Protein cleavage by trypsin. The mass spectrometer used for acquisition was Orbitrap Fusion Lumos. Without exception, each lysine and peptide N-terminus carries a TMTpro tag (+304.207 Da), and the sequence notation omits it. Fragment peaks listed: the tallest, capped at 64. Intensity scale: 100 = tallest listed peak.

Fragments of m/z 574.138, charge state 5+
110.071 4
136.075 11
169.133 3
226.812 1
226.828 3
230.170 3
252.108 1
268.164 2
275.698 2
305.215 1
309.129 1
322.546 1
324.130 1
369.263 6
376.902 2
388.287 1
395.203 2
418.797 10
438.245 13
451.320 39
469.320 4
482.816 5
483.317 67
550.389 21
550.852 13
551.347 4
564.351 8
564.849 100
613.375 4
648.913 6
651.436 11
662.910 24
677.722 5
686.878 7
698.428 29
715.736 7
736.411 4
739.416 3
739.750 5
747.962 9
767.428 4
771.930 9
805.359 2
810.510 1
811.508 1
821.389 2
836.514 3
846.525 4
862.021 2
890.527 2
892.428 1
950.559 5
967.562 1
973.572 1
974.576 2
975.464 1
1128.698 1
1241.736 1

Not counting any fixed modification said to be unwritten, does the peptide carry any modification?
None.

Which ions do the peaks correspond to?
y1 = 451.32 | y2 = 550.39 | y2 2+ = 275.70 | y3 = 651.44 | y5 = 836.51 | y6 = 950.56 | y10 2+ = 686.88 | y11 2+ = 736.41 | y12 2+ = 771.93 | b1 2+ = 369.26 | b2 2+ = 418.80 | b3 2+ = 483.32 | b4 = 1128.70 | b4 2+ = 564.85 | b5 2+ = 613.38 | b6 2+ = 662.91 | b7 2+ = 698.43 | b8 2+ = 747.96 | b10 2+ = 862.02 | b11 2+ = 890.53 | b13 3+ = 677.72 | b14 3+ = 715.74 | b15 3+ = 739.42 | internal HN = 252.11 | internal PVA = 268.16 | internal GHN = 309.13 | internal EGH = 324.13 | imm(H) = 110.07 | imm(Y) = 136.08 | tag ion = 305.22 | b15 3+ iso1 = 739.75

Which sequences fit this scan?
KVEYPVAVVEGHNNATVK (confidence 0.99)

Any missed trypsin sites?
1, namely after K1.

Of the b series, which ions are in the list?
b1, b2, b3, b4, b5, b6, b7, b8, b10, b11, b13, b14 and b15.

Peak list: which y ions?
y1, y2, y3, y5, y6, y10, y11 and y12.

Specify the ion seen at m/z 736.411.
That's y11 2+ at m/z 736.411, in other words the last 11 residues (VVEGHNNATVK), charge 2+.